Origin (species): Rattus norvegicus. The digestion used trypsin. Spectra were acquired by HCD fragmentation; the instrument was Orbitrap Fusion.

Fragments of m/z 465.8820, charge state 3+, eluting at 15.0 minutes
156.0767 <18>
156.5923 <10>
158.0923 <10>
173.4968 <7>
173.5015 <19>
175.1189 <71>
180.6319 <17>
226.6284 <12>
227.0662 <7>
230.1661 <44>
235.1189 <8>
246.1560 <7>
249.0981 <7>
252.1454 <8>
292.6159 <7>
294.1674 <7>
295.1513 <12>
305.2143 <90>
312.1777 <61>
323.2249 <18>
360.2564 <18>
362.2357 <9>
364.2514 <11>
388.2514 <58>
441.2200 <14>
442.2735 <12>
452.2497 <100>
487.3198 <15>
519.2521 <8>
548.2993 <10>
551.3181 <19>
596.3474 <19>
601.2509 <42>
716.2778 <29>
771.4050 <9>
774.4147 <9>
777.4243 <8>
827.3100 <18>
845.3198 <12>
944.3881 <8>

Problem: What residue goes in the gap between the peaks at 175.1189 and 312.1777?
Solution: Difference 137.0588, in line with histidine (H) (residue mass 137.0589).

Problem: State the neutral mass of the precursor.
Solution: Take the m/z, subtract 1.00728, multiply what remains by 3, and you get 1394.624 Da.

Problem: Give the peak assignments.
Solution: 156.5923 y2++ | 158.0923 y1-NH3 | 175.1189 y1 | 292.6159 y4-NH3++ | 294.1674 y2-H2O | 295.1513 y2-NH3 | 305.2143 intact tag | 312.1777 y2 | 441.2200 y3 | 452.2497 b1 | 487.3198 b2-CH4SO | 551.3181 b2 | 601.2509 y4 | 716.2778 y5 | 827.3100 y6-H2O | 845.3198 y6 | 944.3881 y7

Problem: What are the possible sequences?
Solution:
1. [+304.2071]-M[+15.9949]VEDC[+57.0215]EHR, probability 99%

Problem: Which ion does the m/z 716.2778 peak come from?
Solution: The peak at m/z 716.2778 is assigned to y5, which represents the last 5 residues (DCEHR), charge 1+.

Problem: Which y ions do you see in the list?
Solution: y1, y2, y3, y4, y5, y6 and y7.